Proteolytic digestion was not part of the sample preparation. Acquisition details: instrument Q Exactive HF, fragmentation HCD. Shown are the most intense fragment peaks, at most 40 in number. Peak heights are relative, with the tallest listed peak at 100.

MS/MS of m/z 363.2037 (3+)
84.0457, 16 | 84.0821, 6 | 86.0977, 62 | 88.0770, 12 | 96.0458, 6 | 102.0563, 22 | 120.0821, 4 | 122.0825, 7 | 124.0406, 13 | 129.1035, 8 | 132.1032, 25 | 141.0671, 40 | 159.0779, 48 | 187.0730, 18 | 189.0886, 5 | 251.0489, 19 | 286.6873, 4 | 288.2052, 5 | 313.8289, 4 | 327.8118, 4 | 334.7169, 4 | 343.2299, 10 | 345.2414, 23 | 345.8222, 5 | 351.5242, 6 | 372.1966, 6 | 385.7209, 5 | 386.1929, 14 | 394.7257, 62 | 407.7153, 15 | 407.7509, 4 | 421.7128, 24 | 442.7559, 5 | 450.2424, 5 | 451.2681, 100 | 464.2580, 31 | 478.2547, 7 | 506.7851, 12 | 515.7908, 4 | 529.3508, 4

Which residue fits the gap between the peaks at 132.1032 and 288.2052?
A residue mass of 156.1011, that of arginine (R), matches the observed gap of 156.1020.

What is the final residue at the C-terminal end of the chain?
That is leucine or isoleucine (L/I).

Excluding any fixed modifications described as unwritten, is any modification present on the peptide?
No modifications to list.

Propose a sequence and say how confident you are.
GESERQLRL, probability 0.99

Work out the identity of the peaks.
451.2681 y7²⁺; 86.0977 Imm-L/I; 159.0779 a2; 132.1032 y1; 102.0563 Imm-E; 187.0730 b2; 84.0457 Imm-E-H2O; 506.7851 y8-H2O²⁺; 343.2299 y5²⁺; 442.7559 y7-NH3²⁺; 288.2052 y2; 407.7509 y6²⁺; 334.7169 y5-NH3²⁺; 529.3508 y4; 515.7908 y8²⁺